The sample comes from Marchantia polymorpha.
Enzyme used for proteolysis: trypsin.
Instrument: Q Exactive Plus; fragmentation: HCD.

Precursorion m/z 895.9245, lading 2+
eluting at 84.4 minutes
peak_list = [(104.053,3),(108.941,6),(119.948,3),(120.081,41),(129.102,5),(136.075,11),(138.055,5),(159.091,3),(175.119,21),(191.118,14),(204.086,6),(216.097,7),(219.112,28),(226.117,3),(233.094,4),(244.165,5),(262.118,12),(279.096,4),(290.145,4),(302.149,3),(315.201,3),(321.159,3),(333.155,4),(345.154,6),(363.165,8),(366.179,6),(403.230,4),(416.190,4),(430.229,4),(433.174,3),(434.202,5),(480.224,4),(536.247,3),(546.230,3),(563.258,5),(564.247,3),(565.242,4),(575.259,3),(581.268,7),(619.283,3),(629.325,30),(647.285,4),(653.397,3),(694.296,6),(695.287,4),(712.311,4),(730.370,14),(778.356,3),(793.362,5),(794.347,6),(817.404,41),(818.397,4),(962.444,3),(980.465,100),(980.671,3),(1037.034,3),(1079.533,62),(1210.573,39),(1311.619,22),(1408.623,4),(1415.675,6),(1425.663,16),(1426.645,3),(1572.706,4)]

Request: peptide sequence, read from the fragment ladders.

The precursor ion (m/z 895.9245, charge 2+) has a neutral mass of 1789.834 Da.

y ions, from the C-terminus, starting at water plus a proton (19.018):
y1 175.119: +156.101 = R
y2 290.145: +115.026 = D
y3 403.230: +113.085 = L/I
y5 629.325: +226.095 = possibly E + P
y6 730.370: +101.045 = T
y7 817.404: +87.034 = S
y8 980.465: +163.061 = Y
y9 1079.533: +99.068 = V
y10 1210.573: +131.040 = M
y11 1311.619: +101.046 = T
y12 1425.663: +114.044 = N
Whole peptide (MH+) minus the last y ion: 365.18 = residues not identified by this step

From a start of one proton (1.007), the b ions read from the N-terminal end:
b2 219.112: +218.105 = possibly A + F
b3 366.179: +147.067 = F
b4 480.224: +114.045 = N
b5 581.268: +101.044 = T
b6 712.311: +131.043 = M

Together the steps give <gap 218.105>FNTMVYST<gap 226.095>LDR, with each open stretch written as its mass. Each L may be isoleucine.

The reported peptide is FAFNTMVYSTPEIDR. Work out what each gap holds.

Gap 218.105 -> FA (218.106)
Gap 226.095 -> PE (226.095)
Calculated mass 1789.835 Da; observed 1789.834 Da.

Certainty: secure
Fragment assignments: [(104.053, "M immonium"), (120.081, "F immonium"), (136.075, "Y immonium"), (175.119, "y1"), (191.118, "a2"), (216.097, "internal NT"), (219.112, "b2"), (233.094, "internal TM"), (262.118, "internal FN"), (290.145, "y2"), (333.155, "internal AFN"), (345.154, "internal FNT-H2O"), (363.165, "internal FNT"), (366.179, "b3"), (403.230, "y3"), (434.202, "internal AFNT"), (480.224, "b4"), (563.258, "b5-H2O"), (564.247, "b5-NH3"), (581.268, "b5"), (629.325, "y5"), (694.296, "b6-H2O"), (695.287, "b6-NH3"), (712.311, "b6"), (730.370, "y6"), (778.356, "y13-NH3++"), (793.362, "b7-H2O"), (794.347, "b7-NH3"), (817.404, "y7"), (980.465, "y8"), (1079.533, "y9"), (1210.573, "y10"), (1311.619, "y11"), (1425.663, "y12")]